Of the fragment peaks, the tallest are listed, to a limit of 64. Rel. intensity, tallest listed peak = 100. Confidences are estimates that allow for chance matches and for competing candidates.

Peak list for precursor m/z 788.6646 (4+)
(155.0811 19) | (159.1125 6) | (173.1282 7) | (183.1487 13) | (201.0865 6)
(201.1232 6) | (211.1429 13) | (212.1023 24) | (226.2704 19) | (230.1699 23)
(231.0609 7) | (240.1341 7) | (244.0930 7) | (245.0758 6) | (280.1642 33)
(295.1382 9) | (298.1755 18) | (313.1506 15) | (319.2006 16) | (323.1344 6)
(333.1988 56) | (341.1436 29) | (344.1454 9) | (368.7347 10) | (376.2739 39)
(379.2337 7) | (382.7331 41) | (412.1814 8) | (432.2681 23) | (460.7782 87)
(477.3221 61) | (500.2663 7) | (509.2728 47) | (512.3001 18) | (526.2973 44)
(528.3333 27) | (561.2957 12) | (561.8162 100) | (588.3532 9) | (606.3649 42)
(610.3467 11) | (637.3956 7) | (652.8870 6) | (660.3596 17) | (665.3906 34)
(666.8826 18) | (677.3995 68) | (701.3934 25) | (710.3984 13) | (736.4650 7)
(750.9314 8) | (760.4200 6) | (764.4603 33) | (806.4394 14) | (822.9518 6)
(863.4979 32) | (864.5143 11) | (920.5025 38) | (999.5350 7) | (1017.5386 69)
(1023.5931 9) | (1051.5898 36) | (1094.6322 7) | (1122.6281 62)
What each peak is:
| m/z | ion |
|---|---|
| 376.2739 | y1 |
| 477.3221 | y2 |
| 606.3649 | y3 |
| 677.3995 | y4 |
| 806.4394 | y5 |
| 1017.5386 | y8 |
| 509.2728 | y8++ |
| 528.3333 | b3 |
| 665.3906 | b4 |
| 333.1988 | b4++ |
| 764.4603 | b5 |
| 382.7331 | b5++ |
| 432.2681 | b6++ |
| 460.7782 | b7++ |
| 1051.5898 | b8 |
| 526.2973 | b8++ |
| 1122.6281 | b9 |
| 561.8162 | b9++ |
| 610.3467 | b10++ |
| 666.8826 | b11++ |
| 710.3984 | b12++ |
| 588.3532 | y3-H2O |
| 999.5350 | y8-H2O |
| 500.2663 | y8-H2O++ |
| 701.3934 | b12-H2O++ |
| 750.9314 | b13-H2O++ |
| 822.9518 | b15-H2O++ |
| 637.3956 | a4 |
| 736.4650 | a5 |
| 1023.5931 | a8 |
| 1094.6322 | a9 |
| 155.0811 | internal PG |
| 173.1282 | internal LS-CO |
| 183.1487 | internal PL-CO |
| 201.0865 | internal EA |
| 201.1232 | internal LS |
| 211.1429 | internal PL |
| 212.1023 | internal PGG |
| 231.0609 | internal DD |
| 244.0930 | internal GGE |
| 245.0758 | internal DE |
| 280.1642 | internal PLS-H2O |
| 298.1755 | internal PLS |
| 341.1436 | internal EPGG |
| 344.1454 | internal LDD |
| 412.1814 | internal PGGEA |
| 230.1699 | tag ion |
ID: [TMT6plex]-LGQHVVGMAPLSVGSLDDEPGGEAETK[TMT6plex] (near certain, 99%)
Monoisotopic mass: 3150.6273 Da
Organism: Homo sapiens
Observed mass: 3150.629 Da

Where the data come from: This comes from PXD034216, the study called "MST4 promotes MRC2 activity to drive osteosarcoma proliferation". Sample from Homo sapiens. Experimental condition: strain: SaOS-2; material: osteosarcoma cells; tmt mix: MST4 overexpression and empty vector control, three replicates each. The proteins underwent trypsin digestion. Which instrument and fragmentation? Orbitrap Fusion and HCD.